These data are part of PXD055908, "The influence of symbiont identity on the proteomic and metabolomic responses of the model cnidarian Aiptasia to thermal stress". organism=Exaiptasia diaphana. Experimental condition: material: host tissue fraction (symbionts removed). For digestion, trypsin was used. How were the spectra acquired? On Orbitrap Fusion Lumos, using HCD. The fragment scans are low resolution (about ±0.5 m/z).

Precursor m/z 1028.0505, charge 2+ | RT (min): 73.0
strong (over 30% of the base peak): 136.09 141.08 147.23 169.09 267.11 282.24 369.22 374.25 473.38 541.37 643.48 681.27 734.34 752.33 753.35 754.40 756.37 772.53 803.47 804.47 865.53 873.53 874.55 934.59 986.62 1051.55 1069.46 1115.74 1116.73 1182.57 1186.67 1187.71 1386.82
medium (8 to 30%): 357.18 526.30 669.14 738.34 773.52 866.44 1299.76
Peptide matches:
- PALSGDQSLAEITEGLVNLK (confident)
Modifications: none; Calculated monoisotopic mass: 2054.0895 Da; Precursor error: -1.5 ppm; Share of listed intensity explained: 68%; Cleavages seen: 15 of 19; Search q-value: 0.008; Protein: Uncharacterized protein (A0A913X1R2); Location: 295-314; Measured neutral mass: 2054.086 Da; Cleavage: one end was not made by the enzyme; Order taken from the database: P1-A2, G5-D6, G15-L16, N18-L19
Matched peaks: 141.08 a2; 147.23 y1; 169.09 b2; 282.24 b3; 357.18 y3-17; 369.22 b4; 374.25 y3; 473.38 y4; 541.37 b6; 643.48 y6; 738.34 b8-18; 756.37 b8; 772.53 y7; 773.52 y7 13C; 873.53 y8; 874.55 y8 13C; 986.62 y9; 1051.55 b11-18; 1069.46 b11; 1115.74 y10; 1116.73 y10 13C; 1182.57 b12; 1186.67 y11; 1187.71 y11 13C; 1299.76 y12; 1386.82 y13